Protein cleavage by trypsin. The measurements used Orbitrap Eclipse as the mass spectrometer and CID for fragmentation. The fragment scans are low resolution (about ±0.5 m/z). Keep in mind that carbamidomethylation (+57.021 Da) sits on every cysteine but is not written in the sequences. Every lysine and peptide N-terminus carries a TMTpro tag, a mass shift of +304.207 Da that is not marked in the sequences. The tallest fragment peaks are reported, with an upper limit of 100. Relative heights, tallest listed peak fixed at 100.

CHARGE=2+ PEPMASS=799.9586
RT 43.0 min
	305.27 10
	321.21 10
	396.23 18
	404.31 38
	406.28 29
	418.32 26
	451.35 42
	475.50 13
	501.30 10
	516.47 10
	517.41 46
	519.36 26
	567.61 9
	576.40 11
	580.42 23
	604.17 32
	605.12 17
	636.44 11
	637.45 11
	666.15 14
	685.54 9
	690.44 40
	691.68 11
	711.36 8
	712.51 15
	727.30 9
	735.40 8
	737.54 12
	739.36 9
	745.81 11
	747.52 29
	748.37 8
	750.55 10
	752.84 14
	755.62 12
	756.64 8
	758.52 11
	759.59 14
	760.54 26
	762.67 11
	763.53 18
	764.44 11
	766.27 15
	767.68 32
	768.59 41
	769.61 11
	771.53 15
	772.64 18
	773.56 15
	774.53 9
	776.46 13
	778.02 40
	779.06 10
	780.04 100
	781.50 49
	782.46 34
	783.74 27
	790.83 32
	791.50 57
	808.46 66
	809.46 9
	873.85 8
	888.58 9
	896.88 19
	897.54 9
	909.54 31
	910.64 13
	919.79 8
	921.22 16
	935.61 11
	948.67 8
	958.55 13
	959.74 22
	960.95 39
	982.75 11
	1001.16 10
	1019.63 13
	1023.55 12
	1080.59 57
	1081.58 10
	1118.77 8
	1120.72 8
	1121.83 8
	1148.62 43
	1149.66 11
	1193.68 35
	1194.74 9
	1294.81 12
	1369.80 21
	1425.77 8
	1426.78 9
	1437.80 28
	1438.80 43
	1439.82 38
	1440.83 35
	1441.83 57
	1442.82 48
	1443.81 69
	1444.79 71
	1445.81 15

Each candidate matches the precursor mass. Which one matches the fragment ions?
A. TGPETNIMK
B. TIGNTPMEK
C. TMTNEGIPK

Pick B, TIGNTPMEK.

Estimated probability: 99%
Matched peaks: b1 = 406.28, y1 = 451.35, b2-H2O = 501.30, b2 = 519.36, b3 = 576.40, y2 = 580.42, b4 = 690.44, y3 = 711.36, a5 = 763.53, precursor-H2O++ = 790.83, y4 = 808.46, y4 isotope = 809.46, b6 = 888.58, y5 = 909.54, y5 isotope = 910.64, b7 = 1019.63, y6 = 1023.55, y7 = 1080.59, y7 isotope = 1081.58, b8 = 1148.62, b8 isotope = 1149.66, y8 = 1193.68, y8 isotope = 1194.74